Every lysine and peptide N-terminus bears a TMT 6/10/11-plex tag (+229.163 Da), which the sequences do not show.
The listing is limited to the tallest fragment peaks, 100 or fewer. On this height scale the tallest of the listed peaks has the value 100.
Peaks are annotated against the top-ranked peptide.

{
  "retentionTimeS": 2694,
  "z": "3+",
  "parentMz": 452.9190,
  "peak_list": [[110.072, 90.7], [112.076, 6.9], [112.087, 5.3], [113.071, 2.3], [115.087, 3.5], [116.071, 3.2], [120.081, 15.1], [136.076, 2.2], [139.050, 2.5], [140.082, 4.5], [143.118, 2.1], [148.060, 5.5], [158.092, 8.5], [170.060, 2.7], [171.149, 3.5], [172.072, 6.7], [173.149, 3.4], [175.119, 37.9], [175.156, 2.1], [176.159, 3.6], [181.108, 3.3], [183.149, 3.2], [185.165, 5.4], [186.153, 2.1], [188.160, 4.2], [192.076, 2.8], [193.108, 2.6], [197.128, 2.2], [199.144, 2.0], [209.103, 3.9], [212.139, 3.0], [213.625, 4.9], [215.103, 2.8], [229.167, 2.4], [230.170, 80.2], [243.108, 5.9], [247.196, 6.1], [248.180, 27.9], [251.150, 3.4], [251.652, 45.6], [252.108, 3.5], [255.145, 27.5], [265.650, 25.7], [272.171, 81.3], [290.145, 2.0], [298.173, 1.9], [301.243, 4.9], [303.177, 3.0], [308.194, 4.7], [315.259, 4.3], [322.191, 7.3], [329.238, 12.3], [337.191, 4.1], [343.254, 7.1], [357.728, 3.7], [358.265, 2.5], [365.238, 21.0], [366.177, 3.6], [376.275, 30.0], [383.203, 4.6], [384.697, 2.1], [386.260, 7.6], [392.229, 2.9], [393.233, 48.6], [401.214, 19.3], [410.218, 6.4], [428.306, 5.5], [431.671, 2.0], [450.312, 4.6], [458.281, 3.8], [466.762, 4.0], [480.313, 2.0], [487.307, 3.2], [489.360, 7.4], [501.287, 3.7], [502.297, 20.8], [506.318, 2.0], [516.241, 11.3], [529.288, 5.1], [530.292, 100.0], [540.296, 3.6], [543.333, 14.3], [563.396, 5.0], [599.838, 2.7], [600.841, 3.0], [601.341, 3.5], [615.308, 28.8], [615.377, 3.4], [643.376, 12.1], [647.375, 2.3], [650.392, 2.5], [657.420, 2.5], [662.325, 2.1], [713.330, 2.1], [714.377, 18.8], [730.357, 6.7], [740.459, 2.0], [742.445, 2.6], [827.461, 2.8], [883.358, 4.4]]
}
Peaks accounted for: {"175.119": "y1 +R", "272.171": "y2 +P", "401.214": "y3 +E", "516.241": "y4 +D", "615.308": "y5 +V", "714.377": "y6 +V", "827.461": "y7 +L", "393.233": "b1 +Y", "530.292": "b2 +H", "265.650": "b2++", "643.376": "b3 +L", "322.191": "b3++", "742.445": "b4 +V", "158.092": "y1-NH3", "255.145": "y2-NH3", "383.203": "y3-H2O", "365.238": "a1", "502.297": "a2", "615.377": "a3", "171.149": "int VV-CO", "199.144": "int VV", "215.103": "int VD", "251.150": "int HL", "110.072": "imm. H", "112.087": "imm. R-NH3", "136.076": "imm. Y", "230.170": "cleaved tag"}
Best hit: YHLVVDEPR, very high, 99%
Mods: only the fixed ones
Molecular formula: C59[13C]4H98N15[15N]O17
Calculated monoisotopic mass: 1355.7400 Da
Precursor error: -3.6 ppm
Share of listed intensity explained: 63%
Measured neutral mass: 1355.735 Da

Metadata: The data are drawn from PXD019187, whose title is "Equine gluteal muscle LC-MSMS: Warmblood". Species sampled: Equus caballus. Digestion enzyme: trypsin. What were the spectra measured on? Q Exactive HF.